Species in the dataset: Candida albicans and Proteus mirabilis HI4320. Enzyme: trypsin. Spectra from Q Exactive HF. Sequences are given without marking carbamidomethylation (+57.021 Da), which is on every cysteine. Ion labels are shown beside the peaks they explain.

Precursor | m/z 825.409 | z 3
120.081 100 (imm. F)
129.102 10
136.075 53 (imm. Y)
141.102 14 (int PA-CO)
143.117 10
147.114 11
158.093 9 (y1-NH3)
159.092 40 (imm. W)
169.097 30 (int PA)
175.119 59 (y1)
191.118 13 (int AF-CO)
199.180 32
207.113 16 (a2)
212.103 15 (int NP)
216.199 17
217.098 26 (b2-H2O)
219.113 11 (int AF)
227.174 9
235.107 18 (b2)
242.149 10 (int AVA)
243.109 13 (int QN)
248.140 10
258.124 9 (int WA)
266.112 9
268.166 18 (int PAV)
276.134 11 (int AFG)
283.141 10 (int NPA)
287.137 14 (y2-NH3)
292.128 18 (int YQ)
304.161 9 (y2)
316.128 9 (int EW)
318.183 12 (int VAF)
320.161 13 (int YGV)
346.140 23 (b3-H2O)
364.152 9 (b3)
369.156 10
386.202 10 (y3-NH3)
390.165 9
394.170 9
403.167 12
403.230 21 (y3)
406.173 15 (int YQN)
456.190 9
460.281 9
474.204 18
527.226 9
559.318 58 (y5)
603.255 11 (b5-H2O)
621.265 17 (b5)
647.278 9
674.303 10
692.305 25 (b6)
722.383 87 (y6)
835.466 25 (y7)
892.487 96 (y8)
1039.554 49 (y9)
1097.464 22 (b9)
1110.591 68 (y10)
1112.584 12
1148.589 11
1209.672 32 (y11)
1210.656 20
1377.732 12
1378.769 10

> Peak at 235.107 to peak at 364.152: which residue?
Measured gap 129.045 versus residue mass 129.043: a match to glutamate (E).

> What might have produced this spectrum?
1. FSEWAAYQNPAVAFGIYGVVER (99%)

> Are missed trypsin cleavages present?
None.

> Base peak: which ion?
Peak at m/z 120.081, assigned imm. F: the immonium ion of phenylalanine.